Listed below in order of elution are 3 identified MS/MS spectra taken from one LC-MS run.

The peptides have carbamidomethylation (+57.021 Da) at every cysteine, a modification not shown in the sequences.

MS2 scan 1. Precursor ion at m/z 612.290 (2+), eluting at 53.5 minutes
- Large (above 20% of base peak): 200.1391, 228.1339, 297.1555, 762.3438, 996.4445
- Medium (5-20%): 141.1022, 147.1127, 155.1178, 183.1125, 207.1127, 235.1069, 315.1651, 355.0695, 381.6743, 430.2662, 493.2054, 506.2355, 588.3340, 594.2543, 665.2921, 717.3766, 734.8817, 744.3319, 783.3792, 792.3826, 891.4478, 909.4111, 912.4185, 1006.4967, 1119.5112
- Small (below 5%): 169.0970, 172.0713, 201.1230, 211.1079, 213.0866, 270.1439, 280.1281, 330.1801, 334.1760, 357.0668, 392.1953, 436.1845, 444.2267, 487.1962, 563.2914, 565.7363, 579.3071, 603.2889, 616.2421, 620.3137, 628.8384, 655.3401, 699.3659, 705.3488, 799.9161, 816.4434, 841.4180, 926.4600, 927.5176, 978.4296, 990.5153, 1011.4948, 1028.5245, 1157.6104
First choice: NISFPATGCQ(deam)K, confident, 99%
Peaks accounted for: 141.10 = internal PA-CO | 147.11 = y1 | 169.10 = internal PA | 183.11 = internal IS-H2O | 200.14 = a2 | 201.12 = internal IS | 207.11 = internal SF-CO | 211.11 = b2-NH3 | 228.13 = b2 | 235.11 = internal SF | 270.14 = internal PAT | 297.16 = b3-H2O | 315.17 = b3 | 381.67 = y7++ | 436.18 = y3 | 444.23 = b4-H2O | 487.20 = internal PATGC | 493.21 = y4 | 594.25 = y5 | 603.29 = prec-H2O++ | 616.24 = internal PATGCQ(deam) | 665.29 = y6 | 744.33 = y7-H2O | 762.34 = y7 | 909.41 = y8 | 978.43 = y9-H2O | 996.44 = y9

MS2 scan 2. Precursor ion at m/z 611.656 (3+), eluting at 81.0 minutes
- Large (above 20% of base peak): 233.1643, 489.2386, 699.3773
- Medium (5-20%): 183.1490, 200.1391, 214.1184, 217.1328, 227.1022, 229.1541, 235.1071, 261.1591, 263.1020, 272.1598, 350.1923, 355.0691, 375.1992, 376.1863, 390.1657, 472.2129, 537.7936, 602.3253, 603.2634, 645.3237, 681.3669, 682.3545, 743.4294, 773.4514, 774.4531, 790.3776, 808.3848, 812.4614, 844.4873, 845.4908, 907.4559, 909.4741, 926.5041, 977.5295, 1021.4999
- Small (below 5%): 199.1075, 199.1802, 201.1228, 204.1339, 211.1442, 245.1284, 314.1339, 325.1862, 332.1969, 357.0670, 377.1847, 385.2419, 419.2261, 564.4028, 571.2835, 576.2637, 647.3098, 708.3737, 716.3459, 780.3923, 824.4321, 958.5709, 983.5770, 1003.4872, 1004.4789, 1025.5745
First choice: FLASPEYVNLPINGNGK, confident, 99%
Peaks accounted for: 183.15 = internal LP-CO | 199.11 = internal PE-CO | 204.13 = y2 | 211.14 = internal LP | 214.12 = internal VN | 227.10 = internal PE | 233.16 = a2 | 261.16 = b2 | 272.16 = internal LAS | 314.13 = internal SPE | 325.19 = internal NLP | 332.20 = b3 | 350.19 = y7++ | 375.20 = y4 | 390.17 = internal PEY | 419.23 = b4 | 472.21 = y5-NH3 | 489.24 = y5 | 602.33 = y6 | 645.32 = b6 | 682.35 = y7-NH3 | 699.38 = y7 | 780.39 = a7 | 790.38 = b7-H2O | 808.38 = b7 | 812.46 = y8 | 907.46 = b8 | 909.47 = y9-NH3 | 926.50 = y9 | 1003.49 = b9-H2O | 1004.48 = b9-NH3 | 1021.50 = b9 | 1025.57 = y10

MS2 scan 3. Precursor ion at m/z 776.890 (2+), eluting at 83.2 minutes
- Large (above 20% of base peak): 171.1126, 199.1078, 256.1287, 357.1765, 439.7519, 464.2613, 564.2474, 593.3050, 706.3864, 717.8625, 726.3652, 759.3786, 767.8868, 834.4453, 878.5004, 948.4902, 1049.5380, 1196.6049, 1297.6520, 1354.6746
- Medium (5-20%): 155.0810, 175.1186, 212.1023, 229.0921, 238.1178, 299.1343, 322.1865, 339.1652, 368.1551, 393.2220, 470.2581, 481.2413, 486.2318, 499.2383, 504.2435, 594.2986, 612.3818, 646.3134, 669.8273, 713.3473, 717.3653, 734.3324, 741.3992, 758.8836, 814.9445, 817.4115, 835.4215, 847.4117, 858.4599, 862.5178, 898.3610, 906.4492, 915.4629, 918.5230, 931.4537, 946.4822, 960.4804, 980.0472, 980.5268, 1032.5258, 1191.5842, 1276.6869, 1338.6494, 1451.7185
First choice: TPGTFTNQIQ(deam)AAFR, confident, 99%
Peaks accounted for: 155.08 = internal PG | 171.11 = a2 | 175.12 = y1 | 199.11 = b2 | 238.12 = b3-H2O | 256.13 = b3 | 322.19 = y2 | 339.17 = b4-H2O | 357.18 = b4 | 393.22 = y3 | 464.26 = y4 | 486.23 = b5-H2O | 504.24 = b5 | 593.31 = y5 | 706.39 = y6 | 717.37 = y13-H2O++ | 717.86 = y13-H2O++ 13C | 726.37 = y13++ | 767.89 = prec-H2O++ | 817.41 = y7-NH3 | 834.45 = y7 | 931.45 = y8-NH3 | 948.49 = y8 | 960.48 = b9 | 1049.54 = y9 | 1196.60 = y10 | 1297.65 = y11 | 1354.67 = y12 | 1451.72 = y13

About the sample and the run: Source species: Homo sapiens. Conditions of this sample: strain: NB4; material: cells; medium: RPMI-1640; method: label-free nanoLC-MS/MS, Q Exactive, Top10 HCD. The technique used to fragment the peptides was HCD.